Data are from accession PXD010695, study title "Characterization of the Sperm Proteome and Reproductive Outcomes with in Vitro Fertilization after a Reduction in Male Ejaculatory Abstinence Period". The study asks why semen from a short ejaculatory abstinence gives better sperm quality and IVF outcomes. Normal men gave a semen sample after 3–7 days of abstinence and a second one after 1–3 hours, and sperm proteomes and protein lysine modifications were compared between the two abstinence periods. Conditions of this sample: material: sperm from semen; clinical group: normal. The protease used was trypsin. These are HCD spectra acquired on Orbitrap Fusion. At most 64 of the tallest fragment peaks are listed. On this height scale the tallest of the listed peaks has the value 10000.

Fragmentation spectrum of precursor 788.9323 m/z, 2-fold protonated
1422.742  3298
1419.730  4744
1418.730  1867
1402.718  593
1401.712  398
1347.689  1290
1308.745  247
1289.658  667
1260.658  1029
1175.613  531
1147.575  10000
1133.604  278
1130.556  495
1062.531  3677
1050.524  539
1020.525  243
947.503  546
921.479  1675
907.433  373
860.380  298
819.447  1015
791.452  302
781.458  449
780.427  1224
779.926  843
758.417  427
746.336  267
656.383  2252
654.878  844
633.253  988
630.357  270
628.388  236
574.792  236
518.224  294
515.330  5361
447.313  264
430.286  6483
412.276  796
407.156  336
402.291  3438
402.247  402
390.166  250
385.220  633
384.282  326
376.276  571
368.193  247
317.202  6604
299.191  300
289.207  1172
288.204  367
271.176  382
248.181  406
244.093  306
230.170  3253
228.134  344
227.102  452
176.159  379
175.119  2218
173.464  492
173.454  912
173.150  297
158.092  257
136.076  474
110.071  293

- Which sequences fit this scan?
  1. (tmt)-SIPEYQDINLR 0.99

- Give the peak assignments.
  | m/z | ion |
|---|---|
| 1147.58 | y9 |
| 317.20 | b1 |
| 430.29 | b2 |
| 515.33 | y4 |
| 1062.53 | b7 |
| 402.29 | a2 |
| 230.17 | intact tag |
| 656.38 | b4 |
| 175.12 | y1 |
| 921.48 | y7 |
| 780.43 | prec-H2O(2+) 13C |
| 289.21 | a1 |
| 1260.66 | y10 |
| 819.45 | b5 |
| 633.25 | internal PEYQD |
| 779.93 | prec-H2O(2+) |
| 412.28 | b2-H2O |
| 1289.66 | b9 |
| 385.22 | y3-NH3 |
| 947.50 | b6 |
| 1050.52 | y8 |
| 1175.61 | b8 |
| 1130.56 | y9-NH3 |
| 136.08 | Y immonium |
| 227.10 | internal PE |
| 758.42 | y6 |
| 402.25 | y3 |
| 271.18 | y2-NH3 |
| 288.20 | y2 |
| 228.13 | internal IN |
| 407.16 | internal YQD |
| 244.09 | internal QD |
| 791.45 | a5 |
| 518.22 | internal PEYQ |
| 630.36 | y5 |
| 746.34 | internal PEYQDI |
| 158.09 | y1-NH3 |
| 390.17 | internal PEY |
| 628.39 | a4 |

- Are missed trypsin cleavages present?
  None present.

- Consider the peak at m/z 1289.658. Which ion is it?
  Peak m/z 1289.658 -> b9: the first 9 residues (SIPEYQDIN), charge 1+.

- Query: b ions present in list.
  b1, b2, b4, b5, b6, b7, b8 and b9.